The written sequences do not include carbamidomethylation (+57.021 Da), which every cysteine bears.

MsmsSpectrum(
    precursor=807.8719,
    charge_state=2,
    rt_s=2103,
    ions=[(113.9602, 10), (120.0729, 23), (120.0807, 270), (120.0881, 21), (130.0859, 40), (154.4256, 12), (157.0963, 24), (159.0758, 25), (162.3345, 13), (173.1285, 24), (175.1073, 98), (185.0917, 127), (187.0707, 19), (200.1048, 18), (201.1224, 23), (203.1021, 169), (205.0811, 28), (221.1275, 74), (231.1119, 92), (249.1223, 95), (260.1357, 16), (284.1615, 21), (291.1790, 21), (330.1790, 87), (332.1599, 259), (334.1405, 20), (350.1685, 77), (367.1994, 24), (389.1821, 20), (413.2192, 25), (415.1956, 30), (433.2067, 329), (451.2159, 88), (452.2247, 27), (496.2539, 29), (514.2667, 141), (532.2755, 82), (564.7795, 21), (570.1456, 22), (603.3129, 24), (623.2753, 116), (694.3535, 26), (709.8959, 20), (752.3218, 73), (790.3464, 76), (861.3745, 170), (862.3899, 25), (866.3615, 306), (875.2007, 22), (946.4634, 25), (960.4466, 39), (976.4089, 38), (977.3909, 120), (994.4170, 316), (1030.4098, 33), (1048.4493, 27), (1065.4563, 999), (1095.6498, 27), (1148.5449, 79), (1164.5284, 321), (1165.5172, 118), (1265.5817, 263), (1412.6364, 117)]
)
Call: TTFTVAQNERFDAD (confident)
Molecular formula: C69H103N19O26 | Intensity explained: 77%
Annotation: imm. F (120.08) | internal TV-28 (173.13) | a2 (175.11) | b2-18 (185.09) | y2-18 (187.07) | internal TV (201.12) | b2 (203.10) | y2 (205.08) | internal TF-28 (221.13) | internal TF-18 (231.11) | internal TF (249.12) | b3-18 (332.16) | internal FDA (334.14) | b3 (350.17) | b4-18 (433.21) | b4 (451.22) | b5-18 (532.28) | b6-18 (603.31) | y5 (623.28) | y6 (752.32) | y7 (866.36) | y8-18 (976.41) | y8-17 (977.39) | y8 (994.42) | y9 (1065.46) | y10 (1164.53) | y11 (1265.58) | y12 (1412.64)

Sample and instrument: The material is from Homo sapiens. The method of fragmentation was HCD.